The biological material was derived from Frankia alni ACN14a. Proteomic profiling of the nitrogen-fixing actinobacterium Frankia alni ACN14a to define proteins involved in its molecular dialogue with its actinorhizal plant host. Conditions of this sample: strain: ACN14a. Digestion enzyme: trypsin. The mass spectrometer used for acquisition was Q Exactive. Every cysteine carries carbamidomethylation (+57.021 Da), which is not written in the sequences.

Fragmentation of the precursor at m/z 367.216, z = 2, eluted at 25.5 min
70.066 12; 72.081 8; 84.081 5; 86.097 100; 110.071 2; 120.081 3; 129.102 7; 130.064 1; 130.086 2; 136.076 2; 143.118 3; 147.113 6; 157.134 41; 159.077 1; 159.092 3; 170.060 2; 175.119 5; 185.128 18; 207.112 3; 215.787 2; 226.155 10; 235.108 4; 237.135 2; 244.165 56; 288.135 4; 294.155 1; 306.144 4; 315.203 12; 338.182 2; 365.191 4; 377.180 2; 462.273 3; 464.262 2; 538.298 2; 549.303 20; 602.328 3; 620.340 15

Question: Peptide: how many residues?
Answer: 7 residues long.

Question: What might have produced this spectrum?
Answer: LASFAPK
Reliability: almost certain
Alternatives: -

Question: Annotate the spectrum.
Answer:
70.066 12 [Imm-P]; 72.081 8 [unassigned]; 84.081 5 [Imm-K-NH3]; 86.097 100 [Imm-L/I]; 110.071 2 [unassigned]; 120.081 3 [Imm-F]; 129.102 7 [y1-H2O]; 130.064 1 [unassigned]; 130.086 2 [y1-NH3]; 136.076 2 [unassigned]; 143.118 3 [unassigned]; 147.113 6 [y1]; 157.134 41 [a2]; 159.077 1 [int(AS)]; 159.092 3 [unassigned]; 170.060 2 [unassigned]; 175.119 5 [unassigned]; 185.128 18 [b2]; 207.112 3 [int(SF-CO)]; 215.787 2 [unassigned]; 226.155 10 [y2-H2O]; 235.108 4 [int(SF)]; 237.135 2 [unassigned]; 244.165 56 [y2]; 288.135 4 [int(ASF-H2O)]; 294.155 1 [unassigned]; 306.144 4 [int(ASF)]; 315.203 12 [y3]; 338.182 2 [unassigned]; 365.191 4 [unassigned]; 377.180 2 [int(ASFA)]; 462.273 3 [y4]; 464.262 2 [unassigned]; 538.298 2 [unassigned]; 549.303 20 [y5]; 602.328 3 [y6-H2O]; 620.340 15 [y6]

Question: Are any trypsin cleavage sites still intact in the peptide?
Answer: Zero missed sites.